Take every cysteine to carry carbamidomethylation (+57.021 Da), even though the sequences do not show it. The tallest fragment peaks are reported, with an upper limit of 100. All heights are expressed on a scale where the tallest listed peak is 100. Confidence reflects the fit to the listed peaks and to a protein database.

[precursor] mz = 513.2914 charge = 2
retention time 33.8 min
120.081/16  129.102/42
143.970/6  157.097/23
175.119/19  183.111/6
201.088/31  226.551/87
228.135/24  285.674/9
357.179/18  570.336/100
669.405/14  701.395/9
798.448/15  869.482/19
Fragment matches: 175.119: y1 +R; 570.336: y5; 285.674: y5++; 669.405: y6 +V; 798.448: y7 +E; 869.482: y8 +A; 157.097: b2 +GV; 228.135: b3 +A; 357.179: b4 +E; 129.102: a2; 201.088: internal AE
Interpretation: GVAEVPLANR
ID confidence: 0.99
Modifications: none; Calculated monoisotopic mass: 1024.5665 Da; Precursor mass error: +1.7 ppm; Explained intensity: 71%; Cleavages seen: 5 of 9; Observed mass: 1024.568 Da; Order not fixed by the main ion series: G1-V2, P6-N9

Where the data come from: Sample details: material: tomb wall material. Digestion protease: trypsin. Measured on Orbitrap Exploris 480 (HCD).